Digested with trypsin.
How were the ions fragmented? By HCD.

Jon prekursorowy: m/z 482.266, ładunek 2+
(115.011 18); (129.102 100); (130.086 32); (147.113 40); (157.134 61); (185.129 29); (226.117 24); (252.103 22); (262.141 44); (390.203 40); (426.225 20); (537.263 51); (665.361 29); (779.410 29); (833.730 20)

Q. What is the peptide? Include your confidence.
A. LANKFQDK (prob. 0.99)

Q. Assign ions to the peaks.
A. 129.102 is y1-H2O, 130.086 is y1-NH3, 147.113 is y1, 157.134 is a2, 185.129 is b2, 262.141 is y2, 390.203 is y3, 537.263 is y4, 665.361 is y5, 779.410 is y6

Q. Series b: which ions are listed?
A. b2.

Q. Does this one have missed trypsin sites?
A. 1, namely after K4.

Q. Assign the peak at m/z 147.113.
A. You are looking at y1 at m/z 147.113, which corresponds to the last residue (K), charge 1+.